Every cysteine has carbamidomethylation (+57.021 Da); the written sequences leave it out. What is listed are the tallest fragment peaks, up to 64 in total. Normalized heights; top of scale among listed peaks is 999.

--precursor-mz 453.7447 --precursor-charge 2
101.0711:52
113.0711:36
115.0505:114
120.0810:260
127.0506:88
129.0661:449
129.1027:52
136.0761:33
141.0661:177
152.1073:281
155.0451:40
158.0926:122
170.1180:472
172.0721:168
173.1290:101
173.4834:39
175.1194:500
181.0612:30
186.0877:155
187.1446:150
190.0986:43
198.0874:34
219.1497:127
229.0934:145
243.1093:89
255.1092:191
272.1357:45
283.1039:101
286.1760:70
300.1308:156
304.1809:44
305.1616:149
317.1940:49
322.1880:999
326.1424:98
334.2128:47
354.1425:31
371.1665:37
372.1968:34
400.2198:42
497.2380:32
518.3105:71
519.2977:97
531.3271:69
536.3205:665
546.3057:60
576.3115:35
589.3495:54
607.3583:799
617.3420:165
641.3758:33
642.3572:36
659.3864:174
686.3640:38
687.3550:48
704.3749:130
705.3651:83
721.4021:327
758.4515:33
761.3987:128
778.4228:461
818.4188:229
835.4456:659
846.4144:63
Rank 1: AGGNAK[+86.0368]FR - good, 90%
Modified residues: hydroxyisobutyrylation on K6 | Molecular formula: C39H63N13O12 | Monoisotopic mass: 905.4719 Da | Mass error: +3.2 ppm | Matched intensity: 71% | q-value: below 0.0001 | Protein's organism: Mus musculus | Observed mass: 905.475 Da | Order taken from the database: none
Peak assignments:
101.0711:52 <a_2>
113.0711:36 <n/a>
115.0505:114 <GG internal>
120.0810:260 <imm F>
127.0506:88 <n/a>
129.0661:449 <b_2>
129.1027:52 <n/a>
136.0761:33 <n/a>
141.0661:177 <n/a>
152.1073:281 <n/a>
155.0451:40 <n/a>
158.0926:122 <a_3>
170.1180:472 <n/a>
172.0721:168 <GN internal>
173.1290:101 <n/a>
173.4834:39 <n/a>
175.1194:500 <y_1>
181.0612:30 <n/a>
186.0877:155 <b_3>
187.1446:150 <n/a>
190.0986:43 <n/a>
198.0874:34 <n/a>
219.1497:127 <n/a>
229.0934:145 <GGN internal>
243.1093:89 <GNA internal>
255.1092:191 <n/a>
272.1357:45 <a_4>
283.1039:101 <b_4-NH3>
286.1760:70 <AK[+86.0368] internal>
300.1308:156 <b_4>
304.1809:44 <y_4++>
305.1616:149 <y_2-NH3>
317.1940:49 <n/a>
322.1880:999 <y_2>
326.1424:98 <n/a>
334.2128:47 <n/a>
354.1425:31 <b_5-NH3>
371.1665:37 <b_5>
372.1968:34 <n/a>
400.2198:42 <NAK[+86.0368] internal>
497.2380:32 <n/a>
518.3105:71 <y_3-H2O>
519.2977:97 <y_3-NH3>
531.3271:69 <n/a>
536.3205:665 <y_3>
546.3057:60 <n/a>
576.3115:35 <n/a>
589.3495:54 <y_4-H2O>
607.3583:799 <y_4>
617.3420:165 <n/a>
641.3758:33 <n/a>
642.3572:36 <n/a>
659.3864:174 <n/a>
686.3640:38 <n/a>
687.3550:48 <n/a>
704.3749:130 <y_5-NH3>
705.3651:83 <n/a>
721.4021:327 <y_5>
758.4515:33 <n/a>
761.3987:128 <y_6-NH3>
778.4228:461 <y_6>
818.4188:229 <y_7-NH3>
835.4456:659 <y_7>
846.4144:63 <n/a>

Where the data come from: The origin of the sample is Mus musculus. The proteins underwent trypsin digestion. MS2 spectra: HCD, acquired on Q Exactive Plus.